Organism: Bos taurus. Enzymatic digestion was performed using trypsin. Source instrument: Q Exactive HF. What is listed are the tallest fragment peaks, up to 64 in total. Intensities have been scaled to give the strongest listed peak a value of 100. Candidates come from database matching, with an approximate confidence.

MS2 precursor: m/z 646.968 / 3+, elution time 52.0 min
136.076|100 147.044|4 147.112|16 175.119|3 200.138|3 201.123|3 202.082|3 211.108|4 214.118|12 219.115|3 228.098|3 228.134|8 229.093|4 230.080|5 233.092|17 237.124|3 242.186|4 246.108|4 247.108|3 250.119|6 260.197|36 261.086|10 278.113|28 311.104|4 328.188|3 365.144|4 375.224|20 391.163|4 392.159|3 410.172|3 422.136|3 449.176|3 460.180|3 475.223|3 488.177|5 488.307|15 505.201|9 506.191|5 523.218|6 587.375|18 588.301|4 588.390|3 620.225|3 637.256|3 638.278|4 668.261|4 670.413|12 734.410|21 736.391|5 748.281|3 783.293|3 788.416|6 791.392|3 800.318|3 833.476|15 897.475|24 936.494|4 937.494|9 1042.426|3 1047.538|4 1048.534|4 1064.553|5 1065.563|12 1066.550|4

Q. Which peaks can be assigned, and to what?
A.
immonium Y: 136.076
y1: 147.112
internal NS: 202.082
internal SGT-18: 228.098
internal NN: 229.093
y2-18: 242.186
internal SGT: 246.108
a2: 250.119
y2: 260.197
b2-17: 261.086
b2: 278.113
internal YM[Oxidation]: 311.104
internal VLD: 328.188
b3: 365.144
y3: 375.224
internal YNN: 392.159
internal YM[Oxidation]V: 410.172
internal M[Oxidation]VLD: 475.223
y4: 488.307
b5-18: 505.201
b5-17: 506.191
b5: 523.218
y5: 587.375
b6-18: 668.261
y6-64: 670.413
y6: 734.410
b7-17: 783.293
b7: 800.318
y7-64: 833.476
y7: 897.475
b9: 1042.426

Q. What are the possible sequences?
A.
* YNSGTYNNQYM[Oxidation]VLDLK (very strong, 99%)